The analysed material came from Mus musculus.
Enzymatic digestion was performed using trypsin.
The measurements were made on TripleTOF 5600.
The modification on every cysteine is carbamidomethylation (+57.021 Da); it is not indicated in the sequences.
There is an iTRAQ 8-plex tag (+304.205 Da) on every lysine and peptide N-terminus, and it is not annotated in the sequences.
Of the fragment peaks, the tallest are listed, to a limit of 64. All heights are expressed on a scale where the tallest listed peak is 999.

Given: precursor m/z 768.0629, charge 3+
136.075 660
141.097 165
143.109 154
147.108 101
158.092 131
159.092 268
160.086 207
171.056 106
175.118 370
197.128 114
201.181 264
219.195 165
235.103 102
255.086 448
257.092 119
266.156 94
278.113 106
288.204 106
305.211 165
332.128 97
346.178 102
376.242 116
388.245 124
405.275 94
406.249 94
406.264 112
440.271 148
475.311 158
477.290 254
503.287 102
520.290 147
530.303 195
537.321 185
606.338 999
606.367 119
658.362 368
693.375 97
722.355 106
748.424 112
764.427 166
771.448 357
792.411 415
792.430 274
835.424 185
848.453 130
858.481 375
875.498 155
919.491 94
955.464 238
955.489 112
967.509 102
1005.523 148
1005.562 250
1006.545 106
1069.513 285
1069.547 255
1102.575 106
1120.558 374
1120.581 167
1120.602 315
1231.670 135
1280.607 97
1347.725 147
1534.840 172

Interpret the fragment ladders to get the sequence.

The neutral mass of the precursor (m/z 768.0629, 3+) is 2301.167 Da.

y-ion ladder, read starting at the C-terminus, from H2O plus a proton (19.018):
y1 175.118: +156.100 = R
y2 288.204: +113.086 = L/I
y4 530.303: +242.099 = a gap, perhaps N + Q
y5 658.362: +128.059 = Q
y6 771.448: +113.086 = L/I
y7 858.481: +87.033 = S
y8 1005.562: +147.081 = F
y9 1120.581: +115.019 = D
y11 1347.725: +227.144 = a gap, perhaps A + R, or L/I + N, or Q + V
Last y -> MH+ (whole peptide): 954.45 = an unassigned stretch

The b series goes from the N-terminus, and its starting value is a proton (1.007):
b1 406.264: +405.257 = T with the terminal +304.21
b2 477.290: +71.026 = A
b3 606.338: +129.048 = E
b4 792.411: +186.073 = W
b5 955.489: +163.078 = Y
b6 1069.513: +114.024 = N

Across the two ladders, b 1069.513 to the complement of y 1120.581: 113.09 = L/I

Combined: TAEWYNLDFSLQ(242.099 Da)LR. These steps give only the mass of each gap. L is written for L/I.

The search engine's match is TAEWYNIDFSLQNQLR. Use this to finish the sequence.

242.099 = NQ (calculated 242.102)
Peptide mass: 2301.170 Da (calculated).

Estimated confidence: 0.99
Ions assigned: 606.338 is b3, 136.075 is imm(Y), 792.411 is b4, 858.481 is y7, 175.118 is y1, 658.362 is y5, 771.448 is y6, 1069.513 is b6, 159.092 is imm(W), 477.290 is b2, 1005.562 is y8, 530.303 is y4, 1120.581 is y9, 764.427 is a4, 305.211 is tag ion, 1347.725 is y11, 158.092 is y1-17, 406.264 is b1, 955.489 is b5, 288.204 is y2, 278.113 is internal YN, 1102.575 is y9-18, 503.287 is y8^2, 1280.607 is b8-17